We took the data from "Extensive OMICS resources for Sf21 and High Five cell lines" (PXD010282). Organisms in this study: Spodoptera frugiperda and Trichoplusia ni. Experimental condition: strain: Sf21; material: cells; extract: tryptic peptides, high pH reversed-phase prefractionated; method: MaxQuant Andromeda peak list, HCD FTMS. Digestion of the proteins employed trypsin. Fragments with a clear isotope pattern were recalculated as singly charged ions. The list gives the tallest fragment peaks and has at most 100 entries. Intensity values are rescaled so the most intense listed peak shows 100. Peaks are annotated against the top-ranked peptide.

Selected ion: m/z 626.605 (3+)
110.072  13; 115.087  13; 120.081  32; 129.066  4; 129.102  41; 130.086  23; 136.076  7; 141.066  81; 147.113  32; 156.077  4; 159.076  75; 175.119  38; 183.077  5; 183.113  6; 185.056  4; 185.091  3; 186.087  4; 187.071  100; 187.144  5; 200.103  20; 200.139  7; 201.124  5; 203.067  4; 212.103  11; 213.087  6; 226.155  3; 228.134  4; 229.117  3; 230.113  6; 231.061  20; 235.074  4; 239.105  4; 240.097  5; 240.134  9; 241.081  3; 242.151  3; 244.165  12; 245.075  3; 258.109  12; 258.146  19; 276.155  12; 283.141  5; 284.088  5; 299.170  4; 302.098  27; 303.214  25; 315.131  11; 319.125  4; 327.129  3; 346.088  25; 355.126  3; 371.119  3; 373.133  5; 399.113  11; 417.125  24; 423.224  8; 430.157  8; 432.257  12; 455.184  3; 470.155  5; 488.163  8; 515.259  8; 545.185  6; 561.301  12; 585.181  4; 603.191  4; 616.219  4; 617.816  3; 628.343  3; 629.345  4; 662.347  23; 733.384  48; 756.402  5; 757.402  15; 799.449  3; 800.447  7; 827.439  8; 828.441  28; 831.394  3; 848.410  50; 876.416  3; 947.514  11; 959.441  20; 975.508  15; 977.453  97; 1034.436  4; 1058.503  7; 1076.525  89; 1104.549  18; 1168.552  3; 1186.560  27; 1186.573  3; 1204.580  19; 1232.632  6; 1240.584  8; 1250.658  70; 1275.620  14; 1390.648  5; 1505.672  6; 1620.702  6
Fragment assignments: 159.076 (a2), 175.119 (y1), 187.071 (b2), 200.103 (internal AQ), 200.139 (internal QV-CO), 201.124 (internal VE-CO), 203.067 (internal DD-CO), 228.134 (internal QV), 229.117 (internal VE), 230.113 (a3), 231.061 (internal DD), 240.097 (b3-H2O), 240.134 (internal EK-H2O), 245.075 (internal ED), 258.109 (b3), 258.146 (internal EK), 299.170 (internal AQV), 302.098 (internal DAD), 303.214 (y2), 315.131 (internal DAQ), 346.088 (internal DDD), 355.126 (b4-H2O), 373.133 (b4), 417.125 (internal DADD), 430.157 (internal DDAQ), 432.257 (y3), 470.155 (b5-H2O), 488.163 (b5), 561.301 (y4), 585.181 (b6-H2O), 603.191 (b6), 662.347 (y5), 733.384 (y6), 848.410 (y7), 959.441 (y8-H2O), 977.453 (y8), 1058.503 (y9-H2O), 1076.525 (y9), 1186.573 (y10-H2O), 1204.580 (y10), 1275.620 (y11), 1390.648 (y12), 1505.672 (y13), 1620.702 (y14)
Interpretation: ADADDDAQVEDATEEKR, very high
Molecular formula: C73H116N22O36
Backbone bonds with an ion: 15 of 16
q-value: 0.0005
Stretches of unproven order: A1-D2